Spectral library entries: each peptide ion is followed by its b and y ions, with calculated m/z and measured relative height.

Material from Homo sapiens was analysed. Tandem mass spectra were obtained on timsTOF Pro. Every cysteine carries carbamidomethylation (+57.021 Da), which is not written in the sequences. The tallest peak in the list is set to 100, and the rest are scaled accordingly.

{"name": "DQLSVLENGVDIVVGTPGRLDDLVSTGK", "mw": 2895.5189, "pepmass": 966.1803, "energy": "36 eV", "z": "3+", "x": [244.093,357.177,392.214,444.209,491.282,543.277,604.366,629.344,656.361,679.867,708.378,719.393,757.912,785.404,807.446,863.989,899.447,921.502,956.468,971.036,999.547,1055.537,1056.568,1121.090,1177.632,1227.166,1257.680,1270.682,1283.648,1327.224,1382.716,1481.785], "intensity": [59,87,35,100,28,58,42,33,58,27,44,28,32,52,58,24,34,47,17,24,29,21,71,47,31,24,47,52,19,14,8,28], "ann": ["b2","b3","y4","b4","y5","b5","y6","y12^2","b6","y13^2","y14^2","y7","y15^2","b7","y16^2","y17^2","b8","y18^2","b9","y19^2","y20^2","b10","y21^2","y22^2","y23^2","y24^2","y12","y25^2","b12","y26^2","b13","b14"]}

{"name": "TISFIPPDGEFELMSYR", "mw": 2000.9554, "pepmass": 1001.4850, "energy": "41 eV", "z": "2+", "x": [302.171,425.214,449.239,562.324,659.376,669.339,798.381,1440.646], "intensity": [79,32,54,100,70,26,70,40], "ann": ["b3","y3","b4","b5","b6","y5","y6","y12"]}

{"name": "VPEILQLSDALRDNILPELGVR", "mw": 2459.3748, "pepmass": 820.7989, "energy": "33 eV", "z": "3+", "x": [326.171,439.255,444.293,552.339,668.385,670.388,680.398,697.909,733.428,783.472,834.457,839.462,880.514,890.999,896.004,955.029,1010.599,1011.571,1132.634,1181.160], "intensity": [100,39,54,20,65,61,25,60,46,69,46,47,21,52,31,24,28,50,38,60], "ann": ["b3","b4","y4","b5","b12^2","y6","b6","y12^2","y13^2","y7","y15^2","b15^2","b8","y16^2","b16^2","y17^2","y9","y18^2","y20^2","y21^2"]}

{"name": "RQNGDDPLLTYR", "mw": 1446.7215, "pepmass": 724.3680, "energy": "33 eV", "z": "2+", "x": [338.182,571.258,686.285,762.451,877.478,896.422,1110.554], "intensity": [54,100,51,44,58,13,36], "ann": ["y2","b5","b6","y6","y7","b8","b10"]}

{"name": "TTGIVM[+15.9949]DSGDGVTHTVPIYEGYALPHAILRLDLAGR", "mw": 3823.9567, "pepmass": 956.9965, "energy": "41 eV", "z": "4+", "x": [373.208,619.312,734.339,744.835,933.023,1119.623], "intensity": [55,54,38,67,100,25], "ann": ["b4","b6","b7","b15^2","y17^2","y20^2"]}

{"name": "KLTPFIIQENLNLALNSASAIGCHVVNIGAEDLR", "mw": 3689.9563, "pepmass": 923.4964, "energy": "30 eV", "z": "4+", "x": [343.234,587.355,592.837,649.379,660.331,700.439,706.401,720.357,762.943,773.415,798.461,813.523,855.003,855.933,887.458,891.452,912.025,934.968,991.060,991.989,1048.531,1084.050], "intensity": [37,32,9,23,100,39,39,43,46,14,29,28,31,49,21,46,30,73,28,33,45,36], "ann": ["b3","b5","b10^2","b11^2","y6","b6","b12^2","y13^2","b13^2","y7","b14^2","b7","b15^2","y16^2","y8","y17^2","b16^2","y18^2","b18^2","y19^2","y20^2","y21^2"]}

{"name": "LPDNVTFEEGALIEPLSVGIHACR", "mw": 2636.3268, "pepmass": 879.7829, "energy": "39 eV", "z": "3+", "x": [326.171,335.150,406.187,440.214,450.229,506.771,539.282,543.246,555.298,619.819,640.330,656.330,676.361,713.351,732.903,787.398,796.932,812.420,899.452,916.441,925.975,999.509,1012.536,1045.484,1050.033,1102.505,1109.588,1156.589,1173.542,1214.102,1238.631,1262.629,1286.626,1351.715], "intensity": [27,74,75,43,45,44,45,46,100,81,31,5,59,40,46,32,17,48,95,25,38,55,57,52,52,26,43,32,41,62,11,38,56,38], "ann": ["b3","y2","y3","b4","y8^2","y9^2","b5","y4","y10^2","y11^2","b6","y5","y12^2","y6","y13^2","b7","y15^2","y7","y8","b8","y17^2","y18^2","y9","b9","y19^2","b10","y10","y21^2","b11","y22^2","y11","y23^2","b12","y12"]}

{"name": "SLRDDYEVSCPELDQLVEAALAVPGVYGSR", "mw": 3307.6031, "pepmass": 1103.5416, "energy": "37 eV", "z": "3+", "x": [482.236,735.378,834.447,905.484,960.936,1010.470,1018.568,1042.555,1074.991,1089.605,1110.510,1146.028,1160.642,1202.570,1225.515,1238.089,1287.623,1414.195], "intensity": [43,100,23,33,38,36,14,54,8,15,33,27,31,22,4,36,9,52], "ann": ["y4","y7","y8","y9","b16^2","b17^2","y10","y20^2","b18^2","y11","b19^2","b20^2","y12","b21^2","b10","b22^2","b23^2","b26^2"]}

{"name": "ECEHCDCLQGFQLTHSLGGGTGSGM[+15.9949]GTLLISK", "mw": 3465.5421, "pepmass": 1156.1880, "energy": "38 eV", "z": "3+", "x": [347.229,831.240,991.270,1022.555,1058.438], "intensity": [45,50,53,100,94], "ann": ["y3","b6","b7","y10","b17^2"]}

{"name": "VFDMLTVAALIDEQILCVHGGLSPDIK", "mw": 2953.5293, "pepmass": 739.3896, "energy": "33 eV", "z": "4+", "x": [493.212,559.309,606.296,648.342,877.449,890.949,947.491,948.486], "intensity": [29,31,100,96,9,63,59,37], "ann": ["b4","y5","b5","y12^2","b8","y16^2","y17^2","b9"]}

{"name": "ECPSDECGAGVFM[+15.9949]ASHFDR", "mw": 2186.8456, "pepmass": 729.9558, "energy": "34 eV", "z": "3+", "x": [290.081,290.146,331.156,387.133,437.214,440.193,474.165,513.727,563.261,574.273,589.192,591.772,627.290,655.801,661.305,718.235,732.342,735.816,800.338,857.851,878.266,879.378,901.367,949.861,949.893,1006.324,1026.446,1063.346,1125.515,1182.536,1253.573], "intensity": [71,57,37,41,64,43,44,73,73,72,44,81,82,68,68,22,54,49,32,32,32,30,65,100,71,56,45,24,19,28,24], "ann": ["b2","y2","y5^2","b3","y3","y7^2","b4","y8^2","y9^2","y4","b5","y10^2","y11^2","y12^2","y5","b6","y6","y13^2","y14^2","y15^2","b7","y7","y16^2","b17^2","y17^2","b9","y8","b10","y9","y10","y11"]}